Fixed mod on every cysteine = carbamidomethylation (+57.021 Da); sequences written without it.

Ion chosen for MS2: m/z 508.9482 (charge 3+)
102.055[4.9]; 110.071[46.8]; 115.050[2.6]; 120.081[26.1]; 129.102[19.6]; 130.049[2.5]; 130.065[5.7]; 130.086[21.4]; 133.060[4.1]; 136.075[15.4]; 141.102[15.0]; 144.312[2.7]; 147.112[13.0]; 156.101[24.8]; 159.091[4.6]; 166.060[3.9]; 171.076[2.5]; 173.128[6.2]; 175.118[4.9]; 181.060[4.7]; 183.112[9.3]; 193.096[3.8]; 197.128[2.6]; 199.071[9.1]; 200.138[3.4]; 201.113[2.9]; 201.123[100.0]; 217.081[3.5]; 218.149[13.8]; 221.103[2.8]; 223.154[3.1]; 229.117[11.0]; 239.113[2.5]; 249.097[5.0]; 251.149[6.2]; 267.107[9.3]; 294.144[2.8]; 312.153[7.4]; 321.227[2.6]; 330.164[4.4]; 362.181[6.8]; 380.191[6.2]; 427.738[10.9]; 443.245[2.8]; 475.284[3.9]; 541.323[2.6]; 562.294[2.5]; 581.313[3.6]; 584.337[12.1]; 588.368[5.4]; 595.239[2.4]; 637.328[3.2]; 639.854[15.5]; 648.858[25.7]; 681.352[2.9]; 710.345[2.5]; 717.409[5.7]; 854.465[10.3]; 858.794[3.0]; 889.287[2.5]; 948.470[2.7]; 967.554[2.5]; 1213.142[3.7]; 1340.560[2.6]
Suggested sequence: DIESLLHEISGIAK [near certain, 99%]
Monoisotopic mass: 1523.8195 Da; Mass error: +2.1 ppm; Explained intensity: 67%; Backbone bonds with an ion: 9 of 13; Measured neutral mass: 1523.823 Da; Residues whose order the peaks leave open: D1-I2, S4-L5, S10-I12
Peak labels: 147.112 y1+ +K; 218.149 y2+ +A; 475.284 y5+ +SGI; 588.368 y6+ +I; 717.409 y7+ +E; 854.465 y8+ +H; 427.738 y8++; 967.554 y9+ +L; 584.337 y11++ +SL; 648.858 y12++ +E; 229.117 b2+ +DI; 129.102 y1-H2O+; 130.086 y1-NH3+; 200.138 y2-H2O+; 639.854 y12-H2O++; 201.123 a2+; 330.164 a3+; 199.071 ES-H2O internal; 217.081 ES internal; 223.154 LH-CO internal; 239.113 HE-CO internal; 249.097 HE-H2O internal; 251.149 LH internal; 267.107 HE internal; 362.181 LHE-H2O internal; 380.191 LHE internal; 443.245 IESL internal; 102.055 E immonium; 110.071 H immonium

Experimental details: The sample was prepared from Brugia malayi. Sample conditions: material: microfilariae; time: microfilariae; treatment: PNGase F deglycosylation in 18O water; extract: total tryptic peptides (no enrichment). Digestion protease: trypsin. Acquired on Q Exactive with HCD.